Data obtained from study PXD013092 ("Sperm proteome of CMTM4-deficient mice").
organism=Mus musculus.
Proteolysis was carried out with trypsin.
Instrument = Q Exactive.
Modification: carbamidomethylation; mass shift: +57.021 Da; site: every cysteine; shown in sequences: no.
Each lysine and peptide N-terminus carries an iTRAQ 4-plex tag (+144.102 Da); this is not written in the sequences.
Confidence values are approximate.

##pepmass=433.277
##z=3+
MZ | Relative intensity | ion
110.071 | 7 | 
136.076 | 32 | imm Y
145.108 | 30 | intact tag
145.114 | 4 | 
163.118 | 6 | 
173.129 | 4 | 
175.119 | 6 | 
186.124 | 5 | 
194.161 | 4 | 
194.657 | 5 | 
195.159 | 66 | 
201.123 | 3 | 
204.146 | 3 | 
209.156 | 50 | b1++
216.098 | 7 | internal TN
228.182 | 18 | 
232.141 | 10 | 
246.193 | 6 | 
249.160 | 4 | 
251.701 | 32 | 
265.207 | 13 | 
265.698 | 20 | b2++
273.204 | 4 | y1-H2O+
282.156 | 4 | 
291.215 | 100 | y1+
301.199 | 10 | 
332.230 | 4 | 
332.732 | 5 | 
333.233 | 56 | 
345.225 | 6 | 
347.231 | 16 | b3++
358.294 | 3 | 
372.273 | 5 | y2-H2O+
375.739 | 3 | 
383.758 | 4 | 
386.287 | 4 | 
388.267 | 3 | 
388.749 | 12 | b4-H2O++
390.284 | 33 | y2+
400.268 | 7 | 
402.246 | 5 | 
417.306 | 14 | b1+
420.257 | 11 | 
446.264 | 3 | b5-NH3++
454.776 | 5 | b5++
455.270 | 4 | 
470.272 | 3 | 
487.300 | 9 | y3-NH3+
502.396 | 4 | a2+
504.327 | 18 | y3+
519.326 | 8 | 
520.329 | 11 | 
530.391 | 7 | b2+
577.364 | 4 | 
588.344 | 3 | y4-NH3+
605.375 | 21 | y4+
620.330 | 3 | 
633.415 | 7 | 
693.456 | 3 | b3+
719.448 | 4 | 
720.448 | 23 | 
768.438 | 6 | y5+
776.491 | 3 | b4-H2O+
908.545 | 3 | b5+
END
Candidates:
* KIYTNVK | 0.99
Modifications: only the fixed ones | Elemental formula: C52[13C]9H104N13[15N]3O14 | Explained intensity: 52% | From protein: Transmembrane 9 superfamily member 3 (Tm9sf3, Q9ET30) | Protein positions: 579-585 | Taxon: Mus musculus | Neutral mass: 1296.809 Da